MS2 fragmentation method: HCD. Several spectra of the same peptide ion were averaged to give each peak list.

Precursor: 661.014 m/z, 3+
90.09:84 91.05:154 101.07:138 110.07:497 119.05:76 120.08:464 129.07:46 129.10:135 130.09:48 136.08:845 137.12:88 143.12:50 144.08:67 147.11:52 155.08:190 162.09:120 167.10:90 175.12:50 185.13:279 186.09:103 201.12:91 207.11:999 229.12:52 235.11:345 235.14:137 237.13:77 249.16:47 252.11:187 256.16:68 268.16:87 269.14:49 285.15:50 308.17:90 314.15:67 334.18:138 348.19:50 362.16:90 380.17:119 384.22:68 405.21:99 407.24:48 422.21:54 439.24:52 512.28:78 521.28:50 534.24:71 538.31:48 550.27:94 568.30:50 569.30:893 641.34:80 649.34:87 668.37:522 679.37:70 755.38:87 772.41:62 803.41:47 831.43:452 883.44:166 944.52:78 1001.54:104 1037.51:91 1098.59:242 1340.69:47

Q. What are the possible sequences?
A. SFVAVHNQPGLYVGQQAR(+10) [secure]

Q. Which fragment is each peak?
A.
immonium Q: 101.07
immonium H: 110.07
immonium F: 120.08
immonium Y: 136.08
int. PG: 155.08
y1: 185.13
int. GQ: 186.09
a2: 207.11
b2: 235.11
int. VH: 237.13
int. HN: 252.11
y2: 256.16
int. PGL: 268.16
y5++: 285.15
int. AVH: 308.17
int. GQQ: 314.15
b3: 334.18
int. HNQ: 380.17
y3: 384.22
b4: 405.21
int. VAVH: 407.24
int. AVHN: 422.21
y4: 512.28
y5: 569.30
b6: 641.34
y6: 668.37
b7: 755.38
y7: 831.43
b8: 883.44
y8: 944.52
y9: 1001.54
b10: 1037.51
y10: 1098.59
y12: 1340.69

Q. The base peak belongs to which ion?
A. The peak at m/z 207.11 belongs to a2, i.e. the first 2 residues (SF), charge 1+, minus CO.

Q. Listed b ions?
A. b2, b3, b4, b6, b7, b8 and b10.